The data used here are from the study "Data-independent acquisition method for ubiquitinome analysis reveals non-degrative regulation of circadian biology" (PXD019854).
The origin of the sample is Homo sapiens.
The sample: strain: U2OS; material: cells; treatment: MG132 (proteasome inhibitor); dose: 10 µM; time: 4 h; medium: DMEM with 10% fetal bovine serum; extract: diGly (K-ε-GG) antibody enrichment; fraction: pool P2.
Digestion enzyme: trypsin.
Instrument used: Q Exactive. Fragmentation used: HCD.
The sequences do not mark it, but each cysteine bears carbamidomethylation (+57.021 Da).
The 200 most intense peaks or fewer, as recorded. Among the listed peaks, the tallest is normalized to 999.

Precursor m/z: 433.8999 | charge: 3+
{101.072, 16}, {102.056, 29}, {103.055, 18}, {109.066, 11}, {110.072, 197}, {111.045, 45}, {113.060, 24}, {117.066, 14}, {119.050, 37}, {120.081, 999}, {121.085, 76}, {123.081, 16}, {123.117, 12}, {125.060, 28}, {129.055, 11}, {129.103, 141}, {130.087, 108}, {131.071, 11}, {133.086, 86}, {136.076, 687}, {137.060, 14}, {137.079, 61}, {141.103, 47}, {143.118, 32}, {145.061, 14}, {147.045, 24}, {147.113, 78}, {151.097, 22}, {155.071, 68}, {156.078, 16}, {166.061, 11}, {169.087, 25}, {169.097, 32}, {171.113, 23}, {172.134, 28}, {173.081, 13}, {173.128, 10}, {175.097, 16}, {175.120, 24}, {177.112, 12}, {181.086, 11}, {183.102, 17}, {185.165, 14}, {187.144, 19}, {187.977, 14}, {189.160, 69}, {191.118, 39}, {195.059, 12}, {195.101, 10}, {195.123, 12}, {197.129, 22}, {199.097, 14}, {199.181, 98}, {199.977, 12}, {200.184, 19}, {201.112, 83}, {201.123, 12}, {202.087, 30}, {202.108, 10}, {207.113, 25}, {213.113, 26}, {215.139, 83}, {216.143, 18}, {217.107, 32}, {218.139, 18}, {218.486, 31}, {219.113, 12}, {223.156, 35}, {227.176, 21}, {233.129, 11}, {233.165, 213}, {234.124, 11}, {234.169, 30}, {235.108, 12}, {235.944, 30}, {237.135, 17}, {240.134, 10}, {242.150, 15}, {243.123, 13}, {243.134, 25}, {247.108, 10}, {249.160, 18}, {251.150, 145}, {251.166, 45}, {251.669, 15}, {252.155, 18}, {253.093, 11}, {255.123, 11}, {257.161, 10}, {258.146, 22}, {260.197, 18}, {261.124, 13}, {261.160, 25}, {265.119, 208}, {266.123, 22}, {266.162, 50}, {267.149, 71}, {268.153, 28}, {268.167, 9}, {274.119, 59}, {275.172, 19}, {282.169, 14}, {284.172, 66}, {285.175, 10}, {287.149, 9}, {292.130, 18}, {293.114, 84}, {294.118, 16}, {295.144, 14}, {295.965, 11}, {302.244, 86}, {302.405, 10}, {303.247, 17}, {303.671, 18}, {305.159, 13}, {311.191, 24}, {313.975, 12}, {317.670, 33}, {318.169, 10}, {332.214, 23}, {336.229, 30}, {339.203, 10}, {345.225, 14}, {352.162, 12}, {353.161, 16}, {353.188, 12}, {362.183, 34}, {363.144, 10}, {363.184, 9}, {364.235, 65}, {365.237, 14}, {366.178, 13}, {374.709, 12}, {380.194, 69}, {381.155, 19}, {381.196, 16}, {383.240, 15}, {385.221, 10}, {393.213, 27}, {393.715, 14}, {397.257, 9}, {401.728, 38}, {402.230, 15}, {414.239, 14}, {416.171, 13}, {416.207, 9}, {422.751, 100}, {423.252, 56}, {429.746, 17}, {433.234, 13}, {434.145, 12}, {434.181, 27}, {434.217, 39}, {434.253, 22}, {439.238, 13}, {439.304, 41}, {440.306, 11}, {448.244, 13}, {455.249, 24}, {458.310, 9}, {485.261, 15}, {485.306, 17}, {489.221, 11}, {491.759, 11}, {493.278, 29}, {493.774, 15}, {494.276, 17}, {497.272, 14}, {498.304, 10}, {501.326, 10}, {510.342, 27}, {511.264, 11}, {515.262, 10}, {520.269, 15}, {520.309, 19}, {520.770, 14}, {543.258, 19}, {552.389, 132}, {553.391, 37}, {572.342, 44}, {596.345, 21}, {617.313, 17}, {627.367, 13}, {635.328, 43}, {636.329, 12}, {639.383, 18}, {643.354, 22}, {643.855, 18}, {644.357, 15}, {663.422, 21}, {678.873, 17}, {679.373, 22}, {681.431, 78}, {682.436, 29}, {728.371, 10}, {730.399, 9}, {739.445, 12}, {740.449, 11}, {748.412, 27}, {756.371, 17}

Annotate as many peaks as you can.
147.11 is y1 +K | 284.17 is y2 +H | 383.24 is y3 +V | 635.33 is y5 +DH | 748.41 is y6 +I | 374.71 is y6²⁺ | 448.24 is y7²⁺ +F | 491.76 is y8²⁺ +S | 520.27 is y9²⁺ +G | 261.16 is b2 +FL | 129.10 is y1-H2O | 130.09 is y1-NH3 | 266.16 is y2-H2O | 267.15 is y2-NH3 | 617.31 is y5-H2O | 730.40 is y6-H2O | 439.24 is y7-H2O²⁺ | 511.26 is y9-H2O²⁺ | 233.17 is a2 | 240.13 is LGS-H2O internal | 258.15 is LGS internal | 274.12 is GSF-H2O internal | 292.13 is GSF internal | 352.16 is DHV internal | 366.18 is IDH internal | 489.22 is DHVH internal | 110.07 is H immonium | 120.08 is F immonium | 121.09 is F immonium isotope | 234.17 is a2 isotope | 268.15 is y2-NH3 isotope | 285.18 is y2 isotope | 520.77 is y9²⁺ isotope | 636.33 is y5 isotope

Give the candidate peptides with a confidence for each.
FLGSFIDHVHK [0.99]

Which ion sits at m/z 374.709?
m/z 374.709 corresponds to y6²⁺, i.e. the last 6 residues (IDHVHK), charge 2+.

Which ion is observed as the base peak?
That's F immonium at m/z 120.081, in other words the immonium ion of phenylalanine.

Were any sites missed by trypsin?
No site was missed.